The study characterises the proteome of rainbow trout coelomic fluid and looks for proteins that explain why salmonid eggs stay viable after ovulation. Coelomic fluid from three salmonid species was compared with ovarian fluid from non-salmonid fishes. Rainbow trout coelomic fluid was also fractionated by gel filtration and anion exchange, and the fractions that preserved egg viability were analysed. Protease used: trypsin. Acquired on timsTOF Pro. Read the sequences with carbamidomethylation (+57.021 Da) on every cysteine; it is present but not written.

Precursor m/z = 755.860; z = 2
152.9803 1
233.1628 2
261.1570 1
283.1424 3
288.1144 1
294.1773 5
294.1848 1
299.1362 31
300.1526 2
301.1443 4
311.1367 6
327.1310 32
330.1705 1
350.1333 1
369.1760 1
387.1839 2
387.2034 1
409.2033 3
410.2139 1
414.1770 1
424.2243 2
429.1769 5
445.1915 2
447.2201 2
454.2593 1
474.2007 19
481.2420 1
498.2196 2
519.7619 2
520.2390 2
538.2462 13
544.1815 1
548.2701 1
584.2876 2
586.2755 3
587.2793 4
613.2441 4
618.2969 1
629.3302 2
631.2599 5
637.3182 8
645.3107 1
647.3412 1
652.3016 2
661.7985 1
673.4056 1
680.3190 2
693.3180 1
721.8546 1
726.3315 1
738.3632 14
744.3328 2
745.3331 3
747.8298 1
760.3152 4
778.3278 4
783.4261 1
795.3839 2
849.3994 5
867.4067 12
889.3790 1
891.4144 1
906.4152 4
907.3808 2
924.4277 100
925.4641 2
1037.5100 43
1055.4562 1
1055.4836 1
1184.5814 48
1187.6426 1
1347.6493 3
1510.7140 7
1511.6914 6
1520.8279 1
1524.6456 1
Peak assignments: {"int(FI-CO)": 233.1628, "int(FI)": 261.1570, "int(YF-CO)": 283.1424, "y2+": 294.1848, "a2+": 299.1362, "int(IGE)": 300.1526, "int(YF)": 311.1367, "b2+": 327.1310, "int(GETV)": 387.1839, "y3+": 409.2033, "int(YFI)": 424.2243, "int(TVED)": 445.1915, "int(FIGE)": 447.2201, "b3+": 474.2007, "int(YFIG)": 481.2420, "y4-H2O+": 520.2390, "y4+": 538.2462, "y10-NH3++": 584.2876, "b4+": 587.2793, "y5+": 637.3182, "y6+": 738.3632, "y7-H2O+": 849.3994, "y7+": 867.4067, "y8-H2O+": 906.4152, "y8+": 924.4277, "y9+": 1037.5100, "y10+": 1184.5814, "y11+": 1347.6493, "precursor+": 1510.7140}
Hits:
1) YYFIGETVEDFK | 0.99
Calculated monoisotopic mass: 1509.7028 Da | Bonds covered: 10 of 11